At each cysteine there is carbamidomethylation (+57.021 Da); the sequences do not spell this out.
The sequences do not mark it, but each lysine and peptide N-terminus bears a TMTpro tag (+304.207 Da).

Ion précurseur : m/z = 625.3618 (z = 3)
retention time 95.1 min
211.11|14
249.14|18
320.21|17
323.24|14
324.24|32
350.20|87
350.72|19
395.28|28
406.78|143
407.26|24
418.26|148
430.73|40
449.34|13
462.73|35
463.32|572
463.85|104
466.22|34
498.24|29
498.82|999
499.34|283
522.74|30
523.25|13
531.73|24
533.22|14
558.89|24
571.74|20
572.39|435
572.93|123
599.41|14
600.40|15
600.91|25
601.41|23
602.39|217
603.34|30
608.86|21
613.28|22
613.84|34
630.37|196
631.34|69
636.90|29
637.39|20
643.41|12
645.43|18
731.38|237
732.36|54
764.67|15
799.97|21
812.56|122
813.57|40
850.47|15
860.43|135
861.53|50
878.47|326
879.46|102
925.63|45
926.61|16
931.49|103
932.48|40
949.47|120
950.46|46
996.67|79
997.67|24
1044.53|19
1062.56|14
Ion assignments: y4 at 418.26, y6 at 630.37, y7 at 731.38, y8 at 878.47, y9 at 949.47, y10 at 1062.56, y10 2+ at 531.73, y12 2+ at 636.90, b3 at 602.39, b4 2+ at 350.20, b5 at 812.56, b5 2+ at 406.78, b6 at 925.63, b6 2+ at 463.32, b7 at 996.67, b7 2+ at 498.82, b8 2+ at 572.39, b13 2+ at 799.97, y6-NH3 at 613.28, y8-H2O at 860.43, y8-H2O 2+ at 430.73, y9-H2O at 931.49, y9-H2O 2+ at 466.22, b3 iso1 at 603.34, y6 iso1 at 631.34, y7 iso1 at 732.36, b5 iso1 at 813.57, y8-H2O iso1 at 861.53, y8 iso1 at 879.46, b6 iso1 at 926.61, y9 iso1 at 950.46, b7 iso1 at 997.67
Proposed peptide: SPIPLLAFTPDAATR (0.99)
Elemental formula: C80[13C]7H141N19[15N]2O24
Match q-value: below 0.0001
Protein's organism: Streptomyces formicae
Order not shown by the fragments: S1-I3, P10-D11, T14-R15

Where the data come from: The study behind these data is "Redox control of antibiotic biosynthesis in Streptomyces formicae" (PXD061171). Species: Streptomyces formicae. Sample conditions: material: whole-cell biomass; medium: SFM agar; time: 5 days growth. The peptides come from proteins digested with trypsin. Spectra were acquired by CID fragmentation; the instrument was Orbitrap Eclipse. Expect fragment mass errors of up to 0.5 m/z.